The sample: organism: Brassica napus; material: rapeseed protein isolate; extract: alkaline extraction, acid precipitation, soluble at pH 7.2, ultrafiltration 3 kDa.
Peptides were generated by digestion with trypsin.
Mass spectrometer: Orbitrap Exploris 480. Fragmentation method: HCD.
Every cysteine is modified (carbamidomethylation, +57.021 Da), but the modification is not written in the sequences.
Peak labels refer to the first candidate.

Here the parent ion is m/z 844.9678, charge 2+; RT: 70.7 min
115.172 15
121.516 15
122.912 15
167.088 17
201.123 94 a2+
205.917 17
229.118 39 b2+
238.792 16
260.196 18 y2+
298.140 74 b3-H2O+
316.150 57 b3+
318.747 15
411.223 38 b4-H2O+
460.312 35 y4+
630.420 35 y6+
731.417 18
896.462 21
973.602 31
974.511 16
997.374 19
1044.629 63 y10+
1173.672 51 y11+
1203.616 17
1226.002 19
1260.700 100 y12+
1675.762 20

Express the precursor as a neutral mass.
1687.921 Da. Working: subtract the proton mass 1.00728 from the m/z, then multiply by 2.

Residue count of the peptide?
Number of residues: 16.

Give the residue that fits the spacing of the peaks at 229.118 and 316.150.
The two peaks differ by 87.032; this matches serine (S), residue mass 87.032.

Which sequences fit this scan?
DLSLSEAETIAVSILK (99%)

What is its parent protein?
BnaA06g00680D protein (BnaA06g00680D, A0A078GC78, Brassica napus), residues 681 to 696; the same sequence is also encoded elsewhere (other genes: 12).

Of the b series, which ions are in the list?
b2 and b3.